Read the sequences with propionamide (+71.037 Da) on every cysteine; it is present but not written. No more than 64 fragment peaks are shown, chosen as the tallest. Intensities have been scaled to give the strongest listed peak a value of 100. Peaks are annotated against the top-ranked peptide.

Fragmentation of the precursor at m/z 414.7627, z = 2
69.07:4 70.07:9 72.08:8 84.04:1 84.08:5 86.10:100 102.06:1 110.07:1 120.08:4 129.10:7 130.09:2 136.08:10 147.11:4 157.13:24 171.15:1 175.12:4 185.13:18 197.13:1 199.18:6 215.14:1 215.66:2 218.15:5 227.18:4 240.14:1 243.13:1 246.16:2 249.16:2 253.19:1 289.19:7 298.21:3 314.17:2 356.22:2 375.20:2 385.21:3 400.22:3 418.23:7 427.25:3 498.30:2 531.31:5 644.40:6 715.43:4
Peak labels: 84.04 = imm E-H2O | 84.08 = imm K-NH3 | 86.10 = imm L/I | 102.06 = imm E | 129.10 = y(1)-H2O | 130.09 = y(1)-NH3 | 147.11 = y(1) | 157.13 = a(2) | 185.13 = b(2) | 199.18 = internal LI-CO | 215.14 = internal IE-CO | 218.15 = y(2) | 227.18 = internal LI | 243.13 = internal IE | 289.19 = y(3) | 298.21 = b(3) | 314.17 = internal IEA | 356.22 = internal LIE | 385.21 = internal IEAA | 400.22 = y(4)-H2O | 418.23 = y(4) | 427.25 = internal ALIE | 531.31 = y(5) | 644.40 = y(6) | 715.43 = y(7)
Candidate: IALIEAAK
ID confidence: firm
Modified residues: none
Elemental formula: C38H69N9O11
Calculated monoisotopic mass: 827.5117 Da
Precursor error: -1.0 ppm
Explained intensity: 81%
Bonds covered: 7 of 7
Residues whose order the peaks leave open: none

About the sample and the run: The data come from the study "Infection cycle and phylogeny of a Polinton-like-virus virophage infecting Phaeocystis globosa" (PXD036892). Sample conditions: method: Q Exactive HF. The peptides come from proteins digested with trypsin. Fragmented using HCD.